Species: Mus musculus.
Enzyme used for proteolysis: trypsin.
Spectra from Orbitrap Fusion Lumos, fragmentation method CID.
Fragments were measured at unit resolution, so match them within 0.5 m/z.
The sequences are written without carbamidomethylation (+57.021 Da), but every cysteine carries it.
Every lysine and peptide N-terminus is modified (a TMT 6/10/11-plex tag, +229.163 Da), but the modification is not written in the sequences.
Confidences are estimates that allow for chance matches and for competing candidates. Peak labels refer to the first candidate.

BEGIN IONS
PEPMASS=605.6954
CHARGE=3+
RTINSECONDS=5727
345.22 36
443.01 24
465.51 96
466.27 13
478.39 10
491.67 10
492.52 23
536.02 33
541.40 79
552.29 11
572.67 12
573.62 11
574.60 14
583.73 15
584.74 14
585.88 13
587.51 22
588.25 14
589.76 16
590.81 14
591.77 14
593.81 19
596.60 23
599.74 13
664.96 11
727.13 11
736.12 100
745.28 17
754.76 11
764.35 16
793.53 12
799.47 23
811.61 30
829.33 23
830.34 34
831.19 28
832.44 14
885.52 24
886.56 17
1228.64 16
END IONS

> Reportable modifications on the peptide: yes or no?
No, none to report.

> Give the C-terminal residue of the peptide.
Residue: arginine (R).

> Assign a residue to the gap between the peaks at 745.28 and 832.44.
The observed gap, 87.16, agrees with the residue mass of serine (S), 87.03.

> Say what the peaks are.
345.22 (y3), 745.28 (y7), 832.44 (y8), 1228.64 (y12), 587.51 (b1), 443.01 (b4++), 492.52 (b5++), 536.02 (b6++), 736.12 (b10++), 764.35 (b11++), 727.13 (b10-H2O++), 599.74 (precursor-H2O+++)

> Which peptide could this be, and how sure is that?
KPLSVSPSTDGLR [confident]

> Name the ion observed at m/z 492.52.
Identity of m/z 492.52: b5++ - the first 5 residues (KPLSV), charge 2+.

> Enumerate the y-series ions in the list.
y3, y7, y8 and y12.

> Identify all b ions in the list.
b1, b4, b5, b6, b10 and b11.

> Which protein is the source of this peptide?
Isoform 2 of Sorbin and SH3 domain-containing protein 2 (Sorbs2, Q3UTJ2-2), residues 340 to 352 (not unique: other genes encoding it, 4).